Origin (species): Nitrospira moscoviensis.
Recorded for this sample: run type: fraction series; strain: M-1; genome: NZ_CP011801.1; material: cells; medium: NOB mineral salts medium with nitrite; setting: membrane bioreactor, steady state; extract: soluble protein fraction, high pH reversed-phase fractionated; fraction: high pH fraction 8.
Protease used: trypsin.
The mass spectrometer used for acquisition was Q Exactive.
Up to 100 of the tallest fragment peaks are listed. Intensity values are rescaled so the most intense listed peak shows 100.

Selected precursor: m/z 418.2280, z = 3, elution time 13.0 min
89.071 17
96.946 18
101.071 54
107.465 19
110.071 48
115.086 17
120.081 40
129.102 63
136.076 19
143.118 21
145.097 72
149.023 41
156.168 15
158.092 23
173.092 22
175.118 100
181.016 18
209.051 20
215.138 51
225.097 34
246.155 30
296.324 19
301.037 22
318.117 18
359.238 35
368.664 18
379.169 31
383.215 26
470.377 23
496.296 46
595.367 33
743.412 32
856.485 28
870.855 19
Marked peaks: y(1) at 175.118, y(2) at 246.155, y(3) at 359.238, y(7) at 743.412, b(2) at 173.092, y(1)-17 at 158.092, b(4)-18 at 379.169, a(2) at 145.097, immonium Q at 101.071, immonium H at 110.071
Suggested sequence: TASHIAQGQIAR (almost certain)
Formula: C52H89N19O17
Calculated monoisotopic mass: 1251.6684 Da
Precursor mass error: -5.0 ppm
Explained intensity: 41%
Protein: Protein TolQ (tolQ, A0A0K2GHI7)
Measured neutral mass: 1251.662 Da
Residues whose order the peaks leave open: T1-A2, S3-I5, A6-Q9